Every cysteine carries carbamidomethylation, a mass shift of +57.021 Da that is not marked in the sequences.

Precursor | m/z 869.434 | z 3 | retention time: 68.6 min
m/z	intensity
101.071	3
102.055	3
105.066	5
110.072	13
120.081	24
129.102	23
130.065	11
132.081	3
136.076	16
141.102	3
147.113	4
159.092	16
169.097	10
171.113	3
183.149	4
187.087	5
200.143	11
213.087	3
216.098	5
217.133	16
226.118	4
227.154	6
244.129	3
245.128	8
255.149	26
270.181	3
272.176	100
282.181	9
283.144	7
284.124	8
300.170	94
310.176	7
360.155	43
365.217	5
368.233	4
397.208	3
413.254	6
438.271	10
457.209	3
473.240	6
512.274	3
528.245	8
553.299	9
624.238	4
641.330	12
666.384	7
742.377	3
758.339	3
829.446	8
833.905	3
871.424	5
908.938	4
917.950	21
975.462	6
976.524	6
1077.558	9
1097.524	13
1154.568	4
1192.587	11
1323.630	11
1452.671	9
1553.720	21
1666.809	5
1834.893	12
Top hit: WLIPFDPALTEMDTFYLDKYK
Est. probability: 99%
Modifications: none
Monoisotopic mass: 2605.2814 Da
Matched intensity: 81%
Bonds covered: 16 of 20
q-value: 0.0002
Measured neutral mass: 2605.280 Da
Identified fragments:
101.071	3	none
102.055	3	imm. E
105.066	5	none
110.072	13	none
120.081	24	imm. F
129.102	23	y(1)-H2O
130.065	11	none
132.081	3	none
136.076	16	imm. Y
141.102	3	int(PA-CO)
147.113	4	y(1)
159.092	16	imm. W
169.097	10	int(PA)
171.113	3	none
183.149	4	none
187.087	5	none
200.143	11	none
213.087	3	int(DP)
216.098	5	none
217.133	16	int(PF-CO)
226.118	4	none
227.154	6	none
244.129	3	int(DK)
245.128	8	int(PF)
255.149	26	none
270.181	3	none
272.176	100	a(2)
282.181	9	int(PAL)
283.144	7	none
284.124	8	int(DPA)
300.170	94	b(2)
310.176	7	y(2)
360.155	43	int(PFD)
365.217	5	none
368.233	4	none
397.208	3	int(DPAL)
413.254	6	b(3)
438.271	10	y(3)
457.209	3	int(PFDP)
473.240	6	int(IPFD)
512.274	3	int(PALTE)
528.245	8	int(PFDPA)
553.299	9	y(4)
624.238	4	none
641.330	12	int(PFDPAL)
666.384	7	y(5)
742.377	3	none
758.339	3	none
829.446	8	y(6)
833.905	3	y(13)(2+)
871.424	5	none
908.938	4	y(15)-H2O(2+)
917.950	21	y(15)(2+)
975.462	6	y(16)(2+)
976.524	6	none
1077.558	9	y(8)
1097.524	13	y(18)(2+)
1154.568	4	none
1192.587	11	y(9)
1323.630	11	y(10)
1452.671	9	y(11)
1553.720	21	y(12)
1666.809	5	y(13)
1834.893	12	y(15)

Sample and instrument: The proteins underwent trypsin digestion. Instrument for these spectra: Q Exactive HF-X.